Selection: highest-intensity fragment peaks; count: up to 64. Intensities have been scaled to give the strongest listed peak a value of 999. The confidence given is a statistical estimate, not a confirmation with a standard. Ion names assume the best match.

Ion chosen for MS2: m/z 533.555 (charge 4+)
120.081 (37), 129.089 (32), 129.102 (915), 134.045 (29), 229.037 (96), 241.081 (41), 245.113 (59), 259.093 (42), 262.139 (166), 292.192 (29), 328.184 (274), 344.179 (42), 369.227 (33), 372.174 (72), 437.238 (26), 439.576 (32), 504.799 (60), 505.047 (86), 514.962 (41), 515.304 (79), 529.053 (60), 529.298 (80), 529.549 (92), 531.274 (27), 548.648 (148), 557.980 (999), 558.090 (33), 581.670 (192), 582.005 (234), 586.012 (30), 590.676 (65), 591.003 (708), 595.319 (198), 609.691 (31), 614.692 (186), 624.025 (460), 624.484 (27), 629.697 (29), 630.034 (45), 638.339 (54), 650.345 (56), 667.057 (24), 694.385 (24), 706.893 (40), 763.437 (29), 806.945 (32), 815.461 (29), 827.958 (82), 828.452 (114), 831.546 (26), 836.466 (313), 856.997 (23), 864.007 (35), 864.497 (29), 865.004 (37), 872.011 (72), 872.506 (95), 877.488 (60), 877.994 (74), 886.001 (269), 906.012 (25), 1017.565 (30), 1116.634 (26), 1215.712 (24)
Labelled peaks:
| m/z | ion |
|---|---|
| 120.081 | imm. F |
| 134.045 | y1+ |
| 245.113 | y2-NH3+ |
| 262.139 | y2+ |
| 328.184 | b5++ |
| 344.179 | y3-NH3+ |
| 437.238 | b7++ |
| 439.576 | b11+++ |
| 514.962 | b13+++ |
| 529.053 | precursor-H2O++++ |
| 529.298 | precursor-NH3++++ |
| 529.549 | precursor-NH3++++ isotope |
| 531.274 | b9++ |
| 557.980 | b14+++ |
| 591.003 | b15+++ |
| 624.025 | b16+++ |
| 638.339 | b5-NH3+ |
| 650.345 | b11-NH3++ |
| 706.893 | b12-NH3++ |
| 763.437 | b13-NH3++ |
| 827.958 | b14-NH3++ |
| 828.452 | b14-NH3++ isotope |
| 836.466 | b14++ |
| 877.488 | b15-NH3++ |
| 877.994 | b15-NH3++ isotope |
| 886.001 | b15++ |
Likeliest peptide: RRLNDFASTVRILEVVKD
Confidence: 0.99
Explained intensity: 57%
Cleavages seen: 9 of 17
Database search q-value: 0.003
From protein: Cytochrome c oxidase subunit 5A, mitochondrial (COX5A, P20674)
Order not fixed by the main ion series: R1-D5, F6-A7, S8-T9, V10-R11

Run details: Derived from Homo sapiens. Conditions of this sample: material: frontal cortex; clinical group: Alzheimer's disease. Enzyme used for proteolysis: Lys-N. Spectra from Orbitrap Eclipse, fragmentation method HCD.